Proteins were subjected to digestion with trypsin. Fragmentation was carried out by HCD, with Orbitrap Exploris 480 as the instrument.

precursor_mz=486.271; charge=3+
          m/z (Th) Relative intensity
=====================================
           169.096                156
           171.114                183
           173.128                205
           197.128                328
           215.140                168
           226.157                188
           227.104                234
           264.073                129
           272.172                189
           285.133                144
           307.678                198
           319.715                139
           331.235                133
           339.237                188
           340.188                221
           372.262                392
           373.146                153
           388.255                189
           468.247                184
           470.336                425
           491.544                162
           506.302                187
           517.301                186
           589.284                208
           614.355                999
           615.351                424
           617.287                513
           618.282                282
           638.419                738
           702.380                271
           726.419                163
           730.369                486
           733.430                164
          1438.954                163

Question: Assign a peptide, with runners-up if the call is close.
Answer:
1. FHGQFLLPELQK 99%

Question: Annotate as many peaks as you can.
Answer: 388.255 is y3, 517.301 is y4, 614.355 is y5, 307.678 is y5 2+, 285.133 is b2, 617.287 is b5, 730.369 is b6, 340.188 is internal LPE, 468.247 is internal PELQ